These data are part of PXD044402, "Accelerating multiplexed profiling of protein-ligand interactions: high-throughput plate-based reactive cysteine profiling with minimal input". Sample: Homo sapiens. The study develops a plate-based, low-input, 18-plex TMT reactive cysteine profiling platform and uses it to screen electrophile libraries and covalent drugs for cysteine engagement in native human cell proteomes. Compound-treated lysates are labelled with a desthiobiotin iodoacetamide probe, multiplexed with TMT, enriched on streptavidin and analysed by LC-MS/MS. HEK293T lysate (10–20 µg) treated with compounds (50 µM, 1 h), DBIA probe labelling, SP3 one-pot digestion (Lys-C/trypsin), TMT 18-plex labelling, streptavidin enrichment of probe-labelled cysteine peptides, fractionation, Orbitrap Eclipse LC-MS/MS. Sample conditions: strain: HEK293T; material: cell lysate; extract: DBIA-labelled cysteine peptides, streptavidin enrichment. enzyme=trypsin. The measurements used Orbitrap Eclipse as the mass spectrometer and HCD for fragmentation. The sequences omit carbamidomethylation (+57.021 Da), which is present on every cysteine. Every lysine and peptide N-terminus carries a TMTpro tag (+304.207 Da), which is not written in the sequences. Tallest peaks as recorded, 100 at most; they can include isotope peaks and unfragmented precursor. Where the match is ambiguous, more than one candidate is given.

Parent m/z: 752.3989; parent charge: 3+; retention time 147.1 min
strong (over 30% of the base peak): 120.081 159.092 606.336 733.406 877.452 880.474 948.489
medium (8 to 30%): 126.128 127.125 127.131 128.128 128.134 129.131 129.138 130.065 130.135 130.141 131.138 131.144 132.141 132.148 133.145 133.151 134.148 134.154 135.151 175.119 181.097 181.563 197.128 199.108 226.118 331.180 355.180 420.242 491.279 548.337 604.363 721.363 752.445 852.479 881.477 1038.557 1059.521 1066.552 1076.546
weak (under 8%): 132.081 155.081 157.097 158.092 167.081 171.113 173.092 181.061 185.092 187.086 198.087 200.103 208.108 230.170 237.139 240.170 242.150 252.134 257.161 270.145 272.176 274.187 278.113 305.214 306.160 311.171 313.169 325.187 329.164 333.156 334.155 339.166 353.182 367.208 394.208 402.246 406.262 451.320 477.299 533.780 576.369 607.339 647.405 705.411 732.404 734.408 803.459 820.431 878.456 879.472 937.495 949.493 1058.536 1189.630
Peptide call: DALEFWLQAGVDGFQVR, high
Modified residues: only the fixed ones | Calculated monoisotopic mass: 2254.1707 Da | Mass error: +1.8 ppm | Intensity explained: 78% | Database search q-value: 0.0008 | Precursor neutral mass: 2254.175 Da | Residues the ladder does not order: G13-F14
What each peak is:
ion	m/z
y1	175.119
y2	274.187
y3	402.246
y5	606.336
y6	721.363
y7	820.431
y8	877.452
y9	948.489
y10	1076.546
y11	1189.630
b1	420.242
b2	491.279
b3	604.363
b4	733.406
b5	880.474
b6	1066.552
y1-NH3	158.092
y2-NH3	257.161
y10-H2O	1058.536
y10-NH3	1059.521
a3	576.369
a4	705.411
a5	852.479
a6	1038.557
GV internal	157.097
QA internal	200.103
LQ internal	242.150
FW-CO internal	306.160
GFQ internal	333.156
FW internal	334.155
imm. F	120.081
imm. W	159.092
intact tag	305.214
reporter ion	126.128
reporter ion	127.125
reporter ion	127.131
reporter ion	128.128
reporter ion	128.134
reporter ion	129.131
reporter ion	129.138
reporter ion	130.135
reporter ion	130.141
reporter ion	131.138
reporter ion	131.144
reporter ion	132.141
reporter ion	132.148
reporter ion	133.145
reporter ion	133.151
reporter ion	134.148
reporter ion	134.154
reporter ion	135.151
y5 13C	607.339
b4 13C	734.408
y8 13C	878.456
b5 13C	881.477
y9 13C	949.493